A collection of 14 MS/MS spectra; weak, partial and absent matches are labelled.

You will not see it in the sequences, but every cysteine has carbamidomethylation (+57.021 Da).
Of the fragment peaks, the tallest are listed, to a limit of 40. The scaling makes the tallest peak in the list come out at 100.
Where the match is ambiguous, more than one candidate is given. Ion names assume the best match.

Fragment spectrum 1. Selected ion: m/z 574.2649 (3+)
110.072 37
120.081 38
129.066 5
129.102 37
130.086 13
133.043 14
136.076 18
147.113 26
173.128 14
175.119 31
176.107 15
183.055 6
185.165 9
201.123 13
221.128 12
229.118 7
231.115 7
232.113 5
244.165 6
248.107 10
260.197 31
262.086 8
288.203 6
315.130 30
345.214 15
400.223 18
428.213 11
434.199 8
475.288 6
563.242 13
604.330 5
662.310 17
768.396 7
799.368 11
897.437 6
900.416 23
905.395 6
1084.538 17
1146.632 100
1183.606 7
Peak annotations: no ion series assigned
Peptide call: no reliable match

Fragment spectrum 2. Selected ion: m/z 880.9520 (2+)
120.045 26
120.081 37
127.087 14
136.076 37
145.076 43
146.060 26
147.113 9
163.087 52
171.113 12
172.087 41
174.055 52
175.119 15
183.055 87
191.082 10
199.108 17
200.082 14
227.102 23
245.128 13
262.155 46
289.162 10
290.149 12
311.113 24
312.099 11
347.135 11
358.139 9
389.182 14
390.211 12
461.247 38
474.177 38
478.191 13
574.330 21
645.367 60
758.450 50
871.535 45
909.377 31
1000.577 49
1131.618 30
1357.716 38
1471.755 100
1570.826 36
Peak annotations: no ion series assigned
Peptide call: not identified

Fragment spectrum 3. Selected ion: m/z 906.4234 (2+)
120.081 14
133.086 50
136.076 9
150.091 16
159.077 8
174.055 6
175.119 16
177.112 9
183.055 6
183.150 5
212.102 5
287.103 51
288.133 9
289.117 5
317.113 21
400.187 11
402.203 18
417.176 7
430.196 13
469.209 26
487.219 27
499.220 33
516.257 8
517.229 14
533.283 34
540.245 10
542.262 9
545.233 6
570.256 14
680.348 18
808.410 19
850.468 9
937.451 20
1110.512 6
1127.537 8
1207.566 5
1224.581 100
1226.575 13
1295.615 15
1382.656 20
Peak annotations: no ion series assigned
Peptide call: not identified

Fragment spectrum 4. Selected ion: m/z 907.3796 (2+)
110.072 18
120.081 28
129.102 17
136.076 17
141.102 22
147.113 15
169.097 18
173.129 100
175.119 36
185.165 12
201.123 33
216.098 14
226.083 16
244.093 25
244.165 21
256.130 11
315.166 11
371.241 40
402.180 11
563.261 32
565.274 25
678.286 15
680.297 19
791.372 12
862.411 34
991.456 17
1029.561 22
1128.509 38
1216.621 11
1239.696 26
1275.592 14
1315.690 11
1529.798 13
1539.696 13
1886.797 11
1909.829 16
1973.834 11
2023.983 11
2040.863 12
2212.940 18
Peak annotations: no ion series assigned
Peptide call: no peptide assigned

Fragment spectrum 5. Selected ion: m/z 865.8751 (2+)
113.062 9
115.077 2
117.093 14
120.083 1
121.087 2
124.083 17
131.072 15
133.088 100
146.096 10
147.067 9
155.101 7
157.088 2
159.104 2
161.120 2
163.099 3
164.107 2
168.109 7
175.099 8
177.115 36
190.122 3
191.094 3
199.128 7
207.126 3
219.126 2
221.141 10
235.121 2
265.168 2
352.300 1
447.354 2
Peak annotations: no ion series assigned
Peptide call: not identified

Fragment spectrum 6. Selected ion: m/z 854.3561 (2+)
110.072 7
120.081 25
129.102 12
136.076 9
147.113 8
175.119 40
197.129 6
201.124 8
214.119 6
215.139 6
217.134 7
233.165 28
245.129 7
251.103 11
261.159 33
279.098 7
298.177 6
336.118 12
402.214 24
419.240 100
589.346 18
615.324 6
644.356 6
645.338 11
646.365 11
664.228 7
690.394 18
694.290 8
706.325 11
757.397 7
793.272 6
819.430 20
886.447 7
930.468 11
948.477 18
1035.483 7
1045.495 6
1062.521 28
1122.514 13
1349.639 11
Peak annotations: no ion series assigned
Peptide call: unidentified

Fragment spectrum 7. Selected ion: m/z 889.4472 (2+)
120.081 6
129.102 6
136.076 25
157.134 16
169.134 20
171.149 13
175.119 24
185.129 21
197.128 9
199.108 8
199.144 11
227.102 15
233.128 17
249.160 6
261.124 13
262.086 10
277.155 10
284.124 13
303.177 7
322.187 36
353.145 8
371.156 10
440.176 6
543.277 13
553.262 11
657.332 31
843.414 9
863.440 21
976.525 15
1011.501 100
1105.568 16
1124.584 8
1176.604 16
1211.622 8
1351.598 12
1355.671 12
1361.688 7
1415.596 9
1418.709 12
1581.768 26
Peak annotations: no ion series assigned
Peptide call: no peptide assigned

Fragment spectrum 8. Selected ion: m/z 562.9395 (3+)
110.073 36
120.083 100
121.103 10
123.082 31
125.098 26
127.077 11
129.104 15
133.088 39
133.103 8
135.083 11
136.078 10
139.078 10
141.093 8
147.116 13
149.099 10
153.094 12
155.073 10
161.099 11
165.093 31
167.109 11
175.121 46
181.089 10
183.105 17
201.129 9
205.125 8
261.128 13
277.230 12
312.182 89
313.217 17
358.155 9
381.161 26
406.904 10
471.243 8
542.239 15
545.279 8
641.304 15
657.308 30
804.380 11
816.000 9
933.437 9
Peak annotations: no ion series assigned
Peptide call: no confident match

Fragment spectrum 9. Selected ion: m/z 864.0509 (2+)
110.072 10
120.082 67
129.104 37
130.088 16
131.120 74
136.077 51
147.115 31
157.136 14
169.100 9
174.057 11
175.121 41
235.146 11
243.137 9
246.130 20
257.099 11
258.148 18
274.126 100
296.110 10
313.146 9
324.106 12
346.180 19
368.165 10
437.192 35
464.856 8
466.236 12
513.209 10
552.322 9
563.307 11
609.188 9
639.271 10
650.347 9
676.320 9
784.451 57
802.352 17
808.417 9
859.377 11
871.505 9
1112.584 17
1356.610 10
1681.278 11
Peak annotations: no ion series assigned
Peptide call: unassigned

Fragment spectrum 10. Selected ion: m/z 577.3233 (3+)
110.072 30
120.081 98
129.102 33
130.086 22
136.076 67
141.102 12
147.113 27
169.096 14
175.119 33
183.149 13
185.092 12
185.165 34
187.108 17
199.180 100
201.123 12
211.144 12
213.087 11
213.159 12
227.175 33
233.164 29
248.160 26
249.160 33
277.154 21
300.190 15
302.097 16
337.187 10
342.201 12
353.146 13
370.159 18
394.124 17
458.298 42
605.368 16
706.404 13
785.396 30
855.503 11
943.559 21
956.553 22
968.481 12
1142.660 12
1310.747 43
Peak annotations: no ion series assigned
Peptide call: no peptide assigned

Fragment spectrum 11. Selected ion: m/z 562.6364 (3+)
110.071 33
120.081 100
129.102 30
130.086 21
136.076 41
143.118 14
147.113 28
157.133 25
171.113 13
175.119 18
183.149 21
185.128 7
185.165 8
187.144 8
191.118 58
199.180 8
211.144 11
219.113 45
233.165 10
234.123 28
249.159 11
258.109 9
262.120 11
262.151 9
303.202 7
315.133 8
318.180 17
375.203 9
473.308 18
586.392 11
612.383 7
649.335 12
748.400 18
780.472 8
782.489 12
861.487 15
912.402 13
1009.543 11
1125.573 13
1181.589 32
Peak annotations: no ion series assigned
Peptide call: no peptide assigned

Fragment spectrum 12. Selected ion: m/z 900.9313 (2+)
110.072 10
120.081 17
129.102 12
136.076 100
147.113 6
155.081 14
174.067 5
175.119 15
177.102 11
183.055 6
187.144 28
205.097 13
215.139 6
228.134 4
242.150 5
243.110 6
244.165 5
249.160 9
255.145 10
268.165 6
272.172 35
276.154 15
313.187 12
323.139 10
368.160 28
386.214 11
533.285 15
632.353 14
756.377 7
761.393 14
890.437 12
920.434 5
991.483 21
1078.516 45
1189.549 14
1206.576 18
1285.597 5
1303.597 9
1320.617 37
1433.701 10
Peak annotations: no ion series assigned
Peptide call: no peptide assigned

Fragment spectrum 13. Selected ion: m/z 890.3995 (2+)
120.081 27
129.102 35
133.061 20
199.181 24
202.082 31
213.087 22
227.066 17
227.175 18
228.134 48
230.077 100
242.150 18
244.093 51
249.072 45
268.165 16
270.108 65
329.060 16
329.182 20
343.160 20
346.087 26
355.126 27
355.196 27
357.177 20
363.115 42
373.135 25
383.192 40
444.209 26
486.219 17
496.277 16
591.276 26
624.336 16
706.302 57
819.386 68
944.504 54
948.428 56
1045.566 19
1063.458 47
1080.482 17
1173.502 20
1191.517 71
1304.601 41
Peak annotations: [(249.072, "y2 +DD"), (363.115, "y3 +N"), (329.182, "b3 +KAE"), (444.209, "b4 +D"), (591.276, "b5 +F"), (706.302, "b6 +D"), (819.386, "b7 +I"), (948.428, "b8 +E"), (1063.458, "b9 +D"), (1191.517, "b10 +Q"), (1304.601, "b11 +L"), (346.087, "y3-NH3"), (1173.502, "b10-H2O"), (199.181, "int. LL-CO"), (202.082, "int. ND-CO"), (227.175, "int. LL"), (228.134, "int. LN"), (230.077, "int. ND"), (242.150, "int. QL"), (244.093, "int. DQ"), (343.160, "int. LND"), (355.126, "int. EDQ-H2O"), (357.177, "int. DQL"), (373.135, "int. EDQ"), (486.219, "int. IEDQ"), (120.081, "imm(F)")]
Peptide call: KAEDFDIEDQLLNDD
Confidence: confident, 99%
PTMs: none; Precursor error: -0.1 ppm; Bonds covered: 11 of 14; Order not shown by the fragments: K1-E3

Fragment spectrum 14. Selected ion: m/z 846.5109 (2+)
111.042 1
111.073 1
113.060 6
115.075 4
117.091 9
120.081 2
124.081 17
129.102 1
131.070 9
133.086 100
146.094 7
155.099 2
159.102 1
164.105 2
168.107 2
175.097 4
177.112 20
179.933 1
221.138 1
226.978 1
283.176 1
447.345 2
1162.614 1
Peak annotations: no ion series assigned
Peptide call: no confident match

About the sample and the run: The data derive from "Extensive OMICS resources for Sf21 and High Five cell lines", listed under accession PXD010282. Species listed for the study: Spodoptera frugiperda and Trichoplusia ni. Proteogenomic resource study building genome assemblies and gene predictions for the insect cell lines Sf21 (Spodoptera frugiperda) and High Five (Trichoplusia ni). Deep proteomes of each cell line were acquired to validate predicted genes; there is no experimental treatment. Digestion of the proteins employed trypsin. Peaks come from MaxQuant's processed lists, in which most multiply charged fragments are given as 1+.